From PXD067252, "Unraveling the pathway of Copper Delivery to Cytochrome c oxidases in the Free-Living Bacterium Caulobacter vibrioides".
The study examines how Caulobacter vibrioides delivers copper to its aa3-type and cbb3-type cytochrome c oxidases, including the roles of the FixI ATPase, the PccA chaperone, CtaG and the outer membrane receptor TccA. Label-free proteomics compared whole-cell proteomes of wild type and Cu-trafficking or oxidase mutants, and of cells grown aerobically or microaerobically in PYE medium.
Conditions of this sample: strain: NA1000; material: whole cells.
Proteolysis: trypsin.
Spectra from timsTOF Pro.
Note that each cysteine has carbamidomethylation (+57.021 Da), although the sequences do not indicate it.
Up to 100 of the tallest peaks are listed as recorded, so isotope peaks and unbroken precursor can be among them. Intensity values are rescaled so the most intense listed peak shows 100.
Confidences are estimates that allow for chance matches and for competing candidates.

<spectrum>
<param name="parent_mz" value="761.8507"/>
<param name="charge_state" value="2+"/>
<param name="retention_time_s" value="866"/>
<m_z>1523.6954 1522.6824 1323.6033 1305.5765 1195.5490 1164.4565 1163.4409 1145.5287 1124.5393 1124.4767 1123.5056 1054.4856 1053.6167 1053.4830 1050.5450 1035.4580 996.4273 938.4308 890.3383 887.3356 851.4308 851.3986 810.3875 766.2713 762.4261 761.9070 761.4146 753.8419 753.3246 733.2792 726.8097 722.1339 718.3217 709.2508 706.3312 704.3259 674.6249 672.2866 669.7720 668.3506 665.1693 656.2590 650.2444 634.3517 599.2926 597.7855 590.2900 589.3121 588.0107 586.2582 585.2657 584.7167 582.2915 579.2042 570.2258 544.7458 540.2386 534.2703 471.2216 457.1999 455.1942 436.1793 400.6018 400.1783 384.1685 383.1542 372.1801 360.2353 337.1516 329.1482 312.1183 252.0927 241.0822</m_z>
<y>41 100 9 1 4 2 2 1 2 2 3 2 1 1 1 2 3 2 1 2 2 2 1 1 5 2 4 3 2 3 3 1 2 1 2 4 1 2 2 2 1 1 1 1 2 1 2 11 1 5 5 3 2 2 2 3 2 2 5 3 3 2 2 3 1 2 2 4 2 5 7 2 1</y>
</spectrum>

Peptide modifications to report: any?
No, none.

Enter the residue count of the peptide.
14 amino acid residues.

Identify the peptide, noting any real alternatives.
AQEAANSFDNDGRK
Chance of being right: 99%
Lower-ranked matches: nothing close

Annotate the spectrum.
y3 +GRK	360.24
y5 +ND	589.31
y6 +D	704.33
y7 +F	851.40
y8 +S	938.43
y10 +AN	1123.51
y11^2 +A	597.79
y12 +E	1323.60
b3 +AQE	329.15
b4 +A	400.18
b5 +A	471.22
b6 +N	585.27
b7 +S	672.29
b11	1163.44
y9-NH3	1035.46
y12-H2O	1305.58
b3-NH3	312.12
b4-NH3	383.15
prec-NH3^2	753.32
prec	1522.68
prec M+1	1523.70